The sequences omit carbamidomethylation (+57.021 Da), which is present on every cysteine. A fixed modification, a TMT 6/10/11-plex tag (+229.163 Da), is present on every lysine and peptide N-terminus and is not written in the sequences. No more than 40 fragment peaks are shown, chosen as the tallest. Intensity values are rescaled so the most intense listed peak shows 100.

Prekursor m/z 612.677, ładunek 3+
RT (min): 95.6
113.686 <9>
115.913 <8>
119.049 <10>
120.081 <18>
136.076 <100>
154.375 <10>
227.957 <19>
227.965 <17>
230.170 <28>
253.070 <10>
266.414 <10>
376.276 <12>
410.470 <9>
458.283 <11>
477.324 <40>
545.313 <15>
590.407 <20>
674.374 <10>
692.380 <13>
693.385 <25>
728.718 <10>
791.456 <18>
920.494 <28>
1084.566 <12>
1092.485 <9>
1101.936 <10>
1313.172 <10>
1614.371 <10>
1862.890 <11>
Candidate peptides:
1) DISFVEYYLTK: near certain
Mods: only the fixed ones | Formula: C82[13C]8H136N14[15N]2O24 | Monoisotopic mass: 1835.0122 Da | Backbone bonds with an ion: 8 of 10 | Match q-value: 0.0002 | Source protein: Protein piwi (piwi, Q9VKM1) | Protein positions: 321-331 | Protein's organism: Drosophila melanogaster | Measured neutral mass: 1835.009 Da | Stretches of unproven order: D1-I2
Explained peaks: 376.276 (y1) | 477.324 (y2) | 590.407 (y3) | 458.283 (b2) | 545.313 (b3) | 692.380 (b4) | 791.456 (b5) | 920.494 (b6) | 674.374 (b4-H2O) | 120.081 (imm. F) | 136.076 (imm. Y) | 230.170 (tag ion)

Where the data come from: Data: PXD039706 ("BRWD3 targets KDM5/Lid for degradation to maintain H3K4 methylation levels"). Organism: Drosophila melanogaster. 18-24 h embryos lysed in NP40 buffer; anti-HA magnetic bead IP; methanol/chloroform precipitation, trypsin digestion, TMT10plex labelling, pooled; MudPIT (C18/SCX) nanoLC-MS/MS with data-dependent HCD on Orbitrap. Recorded for this sample: material: embryos; time: 18-24 h after egg laying; extract: anti-HA immunoprecipitation; mixed conditions: BRWD3-HA IP and Oregon-R control IP, 3 replicates each. The digesting enzyme was trypsin. Fragment spectra were generated by HCD and measured on Orbitrap Fusion.